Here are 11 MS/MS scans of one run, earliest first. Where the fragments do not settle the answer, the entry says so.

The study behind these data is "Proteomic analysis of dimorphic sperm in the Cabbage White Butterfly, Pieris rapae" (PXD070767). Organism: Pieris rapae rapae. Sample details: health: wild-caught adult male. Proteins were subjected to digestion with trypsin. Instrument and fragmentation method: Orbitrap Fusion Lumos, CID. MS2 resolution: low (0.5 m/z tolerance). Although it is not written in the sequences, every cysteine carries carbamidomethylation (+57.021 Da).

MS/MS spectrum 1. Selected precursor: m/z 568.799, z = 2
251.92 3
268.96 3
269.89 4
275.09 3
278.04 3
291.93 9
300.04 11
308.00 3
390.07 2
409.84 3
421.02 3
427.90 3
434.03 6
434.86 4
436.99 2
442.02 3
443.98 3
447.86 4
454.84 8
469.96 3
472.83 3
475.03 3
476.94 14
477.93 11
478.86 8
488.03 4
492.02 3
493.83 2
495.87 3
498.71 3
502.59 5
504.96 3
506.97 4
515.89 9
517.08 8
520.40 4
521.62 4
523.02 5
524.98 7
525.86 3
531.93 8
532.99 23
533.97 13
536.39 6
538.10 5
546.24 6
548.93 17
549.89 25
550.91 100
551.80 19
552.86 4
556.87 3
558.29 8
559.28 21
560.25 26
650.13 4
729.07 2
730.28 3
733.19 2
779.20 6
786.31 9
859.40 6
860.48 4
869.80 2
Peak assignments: 275.09 y_2 | 278.04 b_2 | 390.07 b_3-NH3 | 546.24 y_5 | 730.28 y_7 | 733.19 b_7 | 859.40 y_8 | 860.48 y_8 isotope
Proposed peptide: YNEALAAEKK [85%]; alternatively anything else [15%]
Monoisotopic mass: 1135.5873 Da
Bond coverage: 5 of 9
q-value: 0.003

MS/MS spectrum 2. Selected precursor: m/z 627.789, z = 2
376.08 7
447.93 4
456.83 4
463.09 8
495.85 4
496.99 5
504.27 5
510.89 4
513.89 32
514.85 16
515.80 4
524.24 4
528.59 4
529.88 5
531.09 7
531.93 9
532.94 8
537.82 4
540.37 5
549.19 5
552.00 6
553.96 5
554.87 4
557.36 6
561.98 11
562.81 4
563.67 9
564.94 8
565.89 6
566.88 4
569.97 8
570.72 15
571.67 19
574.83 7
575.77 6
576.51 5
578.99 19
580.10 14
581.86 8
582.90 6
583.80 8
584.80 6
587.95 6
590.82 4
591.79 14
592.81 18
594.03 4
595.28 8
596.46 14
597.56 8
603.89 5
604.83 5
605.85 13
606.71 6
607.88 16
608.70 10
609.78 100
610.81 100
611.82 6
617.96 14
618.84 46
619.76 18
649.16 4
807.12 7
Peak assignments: 376.08 y_4 | 447.93 b_5 | 463.09 y_5 | 561.98 y_6 | 562.81 y_6 isotope | 587.95 b_7-H2O | 605.85 b_7 | 606.71 b_7 isotope | 618.84 prec-H2O^2 | 649.16 y_7 | 807.12 y_9
Proposed peptide: ASMSASASVSGSGR [40%]; alternatively anything else [60%]

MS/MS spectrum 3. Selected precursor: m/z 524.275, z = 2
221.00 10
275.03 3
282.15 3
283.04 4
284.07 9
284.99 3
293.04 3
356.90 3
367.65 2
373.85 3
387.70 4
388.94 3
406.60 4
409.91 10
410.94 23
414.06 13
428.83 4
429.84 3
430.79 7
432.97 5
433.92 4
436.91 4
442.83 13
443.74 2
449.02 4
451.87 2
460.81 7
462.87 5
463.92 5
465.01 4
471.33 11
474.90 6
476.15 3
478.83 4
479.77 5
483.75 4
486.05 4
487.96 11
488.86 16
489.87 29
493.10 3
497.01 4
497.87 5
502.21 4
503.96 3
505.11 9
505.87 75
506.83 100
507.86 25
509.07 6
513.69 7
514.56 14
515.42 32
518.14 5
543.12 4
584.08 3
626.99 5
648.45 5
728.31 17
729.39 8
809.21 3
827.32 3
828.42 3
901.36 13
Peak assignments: 221.00 b_2 | 414.06 y_7^2 | 442.83 y_8^2 | 515.42 prec-H2O^2 | 728.31 y_6 | 729.39 y_6 isotope | 827.32 y_7 | 901.36 b_8
Proposed peptide: YGVTTHLEK [70%]; alternatively anything else [30%]

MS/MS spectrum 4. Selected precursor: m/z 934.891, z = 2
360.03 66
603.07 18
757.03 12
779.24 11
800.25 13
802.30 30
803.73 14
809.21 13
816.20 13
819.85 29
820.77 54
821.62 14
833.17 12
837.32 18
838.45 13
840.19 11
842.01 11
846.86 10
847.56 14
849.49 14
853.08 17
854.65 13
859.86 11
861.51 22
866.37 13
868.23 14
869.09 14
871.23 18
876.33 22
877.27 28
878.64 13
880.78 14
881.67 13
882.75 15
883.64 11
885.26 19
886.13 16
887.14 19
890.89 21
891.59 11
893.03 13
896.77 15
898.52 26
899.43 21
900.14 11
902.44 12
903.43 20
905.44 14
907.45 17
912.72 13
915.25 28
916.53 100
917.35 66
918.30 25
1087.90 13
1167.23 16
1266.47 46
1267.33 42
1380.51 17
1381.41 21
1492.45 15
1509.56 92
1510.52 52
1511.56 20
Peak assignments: 360.03 y_3 | 603.07 y_5 | 809.21 b_7 | 816.20 y_7 | 842.01 y_14^2 | 885.26 y_15^2 | 1167.23 b_10 | 1266.47 b_11 | 1267.33 b_11 isotope | 1380.51 b_12 | 1492.45 b_13-NH3 | 1509.56 b_13 | 1510.52 b_13 isotope
Proposed peptide: VSYESSRDENVNEPDE [95%]
Monoisotopic mass: 1867.7708 Da
Bond coverage: 8 of 15
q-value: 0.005

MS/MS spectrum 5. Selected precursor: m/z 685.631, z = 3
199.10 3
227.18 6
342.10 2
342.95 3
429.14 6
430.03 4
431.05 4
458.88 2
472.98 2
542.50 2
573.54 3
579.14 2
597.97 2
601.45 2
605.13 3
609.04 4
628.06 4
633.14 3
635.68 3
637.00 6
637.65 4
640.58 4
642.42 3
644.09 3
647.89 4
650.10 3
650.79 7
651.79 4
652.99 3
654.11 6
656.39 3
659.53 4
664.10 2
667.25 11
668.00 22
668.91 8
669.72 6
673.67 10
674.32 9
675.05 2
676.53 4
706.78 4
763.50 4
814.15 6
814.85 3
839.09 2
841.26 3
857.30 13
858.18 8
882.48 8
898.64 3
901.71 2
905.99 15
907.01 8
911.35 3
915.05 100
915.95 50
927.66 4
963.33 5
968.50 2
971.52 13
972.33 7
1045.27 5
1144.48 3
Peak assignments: 199.10 a_2 | 227.18 b_2 | 342.10 b_3 | 429.14 b_4 | 763.50 y_12^2 | 857.30 y_14^2 | 905.99 y_15-H2O^2 | 915.05 y_15^2 | 971.52 y_16^2
Proposed peptide: LLDSTNCSEHEGELYCK [85%]; alternatively anything else [15%]
Monoisotopic mass: 2053.8721 Da
Bond coverage: 5 of 16
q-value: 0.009

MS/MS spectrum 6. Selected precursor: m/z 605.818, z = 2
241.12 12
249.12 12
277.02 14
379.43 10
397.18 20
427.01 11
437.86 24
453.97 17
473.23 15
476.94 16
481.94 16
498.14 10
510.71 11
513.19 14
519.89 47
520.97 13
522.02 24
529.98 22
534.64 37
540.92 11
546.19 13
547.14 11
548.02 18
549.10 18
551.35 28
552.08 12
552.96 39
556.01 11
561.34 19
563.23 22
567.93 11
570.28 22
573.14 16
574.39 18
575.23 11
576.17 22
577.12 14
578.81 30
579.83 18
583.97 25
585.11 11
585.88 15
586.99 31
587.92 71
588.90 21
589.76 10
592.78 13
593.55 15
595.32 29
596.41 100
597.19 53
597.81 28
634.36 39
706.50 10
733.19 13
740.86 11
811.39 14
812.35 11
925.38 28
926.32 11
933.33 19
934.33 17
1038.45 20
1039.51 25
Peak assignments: 397.18 y_3 | 519.89 y_9^2 | 595.32 y_5 | 596.41 prec-H2O^2 | 811.39 y_7 | 925.38 y_8 | 926.32 y_8 isotope | 1038.45 y_9
Proposed peptide: TALNSEVVYSK [55%]; alternatively anything else [45%]

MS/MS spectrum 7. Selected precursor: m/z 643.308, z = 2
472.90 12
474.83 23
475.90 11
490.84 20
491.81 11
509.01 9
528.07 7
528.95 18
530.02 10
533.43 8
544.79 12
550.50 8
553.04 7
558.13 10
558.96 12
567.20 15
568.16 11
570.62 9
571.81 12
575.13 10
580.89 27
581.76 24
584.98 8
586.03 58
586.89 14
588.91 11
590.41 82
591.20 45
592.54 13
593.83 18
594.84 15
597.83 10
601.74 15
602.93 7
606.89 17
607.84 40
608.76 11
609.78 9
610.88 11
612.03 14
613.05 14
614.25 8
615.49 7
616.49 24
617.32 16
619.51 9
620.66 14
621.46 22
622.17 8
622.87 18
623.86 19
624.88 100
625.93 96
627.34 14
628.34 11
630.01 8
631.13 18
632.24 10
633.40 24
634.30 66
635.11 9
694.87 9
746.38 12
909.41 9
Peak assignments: 634.30 prec-H2O^2 | 746.38 y_7 | 909.41 y_8
Proposed peptide: CSEYTNAIISK [45%]; alternatively anything else [55%]

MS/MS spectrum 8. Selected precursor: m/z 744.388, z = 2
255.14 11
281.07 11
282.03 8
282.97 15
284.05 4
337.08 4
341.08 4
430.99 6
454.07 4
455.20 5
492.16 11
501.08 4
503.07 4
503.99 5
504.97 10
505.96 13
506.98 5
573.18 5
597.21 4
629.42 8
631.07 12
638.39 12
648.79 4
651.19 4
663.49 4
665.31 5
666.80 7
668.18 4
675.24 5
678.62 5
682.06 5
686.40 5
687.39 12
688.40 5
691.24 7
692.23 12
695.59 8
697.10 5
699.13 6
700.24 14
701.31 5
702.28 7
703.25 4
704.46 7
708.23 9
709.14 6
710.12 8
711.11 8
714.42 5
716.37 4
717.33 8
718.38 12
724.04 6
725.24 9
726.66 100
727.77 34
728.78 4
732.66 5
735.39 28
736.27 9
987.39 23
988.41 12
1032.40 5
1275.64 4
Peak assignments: 492.16 y_5 | 501.08 b_5 | 638.39 y_13^2 | 686.40 y_7-H2O | 687.39 y_7-NH3 | 688.40 y_7-NH3 isotope | 704.46 y_7 | 735.39 prec-H2O^2 | 987.39 y_10 | 988.41 y_10 isotope | 1275.64 y_13
Proposed peptide: VLNSSPDALVGSSNK [30%]; alternatively anything else [70%]

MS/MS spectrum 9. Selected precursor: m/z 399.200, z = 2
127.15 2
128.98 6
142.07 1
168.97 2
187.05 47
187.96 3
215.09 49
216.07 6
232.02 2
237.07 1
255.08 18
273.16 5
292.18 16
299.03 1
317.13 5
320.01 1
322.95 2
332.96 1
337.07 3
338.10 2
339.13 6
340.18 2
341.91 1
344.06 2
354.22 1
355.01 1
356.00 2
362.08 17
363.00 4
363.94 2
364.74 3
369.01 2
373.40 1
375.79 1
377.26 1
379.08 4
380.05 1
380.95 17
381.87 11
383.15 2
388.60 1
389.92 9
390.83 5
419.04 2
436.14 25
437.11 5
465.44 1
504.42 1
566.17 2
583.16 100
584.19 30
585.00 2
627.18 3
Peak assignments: 187.05 a_2 | 215.09 b_2 | 232.02 y_2 | 292.18 y_5^2 | 344.06 b_3-H2O | 362.08 b_3 | 363.00 b_3 isotope | 379.08 y_3 | 380.05 y_3 isotope | 389.92 prec-H2O^2 | 436.14 y_4 | 437.11 y_4 isotope | 583.16 y_5 | 584.19 y_5 isotope
Proposed peptide: DVFGFGR [75%]; alternatively anything else [25%]

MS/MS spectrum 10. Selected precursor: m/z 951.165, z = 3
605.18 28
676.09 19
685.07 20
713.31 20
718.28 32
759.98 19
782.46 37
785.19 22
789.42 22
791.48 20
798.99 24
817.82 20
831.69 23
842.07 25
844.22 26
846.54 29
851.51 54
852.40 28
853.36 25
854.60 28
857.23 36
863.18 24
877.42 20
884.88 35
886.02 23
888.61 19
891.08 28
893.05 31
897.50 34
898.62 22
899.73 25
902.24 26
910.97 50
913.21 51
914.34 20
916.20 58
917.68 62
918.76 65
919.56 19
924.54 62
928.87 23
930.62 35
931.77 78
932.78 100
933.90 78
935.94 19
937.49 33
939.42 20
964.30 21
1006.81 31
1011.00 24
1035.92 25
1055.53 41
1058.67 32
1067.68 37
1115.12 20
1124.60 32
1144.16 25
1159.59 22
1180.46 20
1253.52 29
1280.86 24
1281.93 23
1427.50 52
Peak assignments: 605.18 y_6 | 718.28 y_7 | 782.46 b_8 | 831.69 y_8 | 913.21 y_26^3 | 1011.00 b_19^2 | 1035.92 y_19^2 | 1067.68 b_20^2 | 1115.12 b_21-H2O^2 | 1159.59 y_12 | 1253.52 b_24^2
Proposed peptide: DKGLVLGVYYNENVQGEAAILTASAQK [85%]; alternatively anything else [15%]
Monoisotopic mass: 2850.4763 Da
Bond coverage: 7 of 26
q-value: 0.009

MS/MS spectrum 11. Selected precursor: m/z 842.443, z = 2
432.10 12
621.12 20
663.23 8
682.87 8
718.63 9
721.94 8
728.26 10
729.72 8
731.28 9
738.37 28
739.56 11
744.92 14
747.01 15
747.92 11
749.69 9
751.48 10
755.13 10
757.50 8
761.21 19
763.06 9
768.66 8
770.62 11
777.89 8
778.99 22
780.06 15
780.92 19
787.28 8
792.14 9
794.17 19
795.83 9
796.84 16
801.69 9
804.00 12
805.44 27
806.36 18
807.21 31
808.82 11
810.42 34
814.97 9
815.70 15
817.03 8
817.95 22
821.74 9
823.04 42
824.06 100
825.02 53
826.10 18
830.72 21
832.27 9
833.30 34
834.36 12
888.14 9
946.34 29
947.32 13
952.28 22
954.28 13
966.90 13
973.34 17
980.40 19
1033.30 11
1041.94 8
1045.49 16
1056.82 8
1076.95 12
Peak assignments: 432.10 y_4 | 621.12 b_6-H2O | 738.37 b_7 | 739.56 b_7 isotope | 777.89 y_14-H2O^2 | 787.28 y_14^2 | 946.34 y_8 | 947.32 y_8 isotope | 1045.49 y_9
Proposed peptide: (pyro)-QNLNSVVICLQSLGR [45%]; alternatively anything else [55%]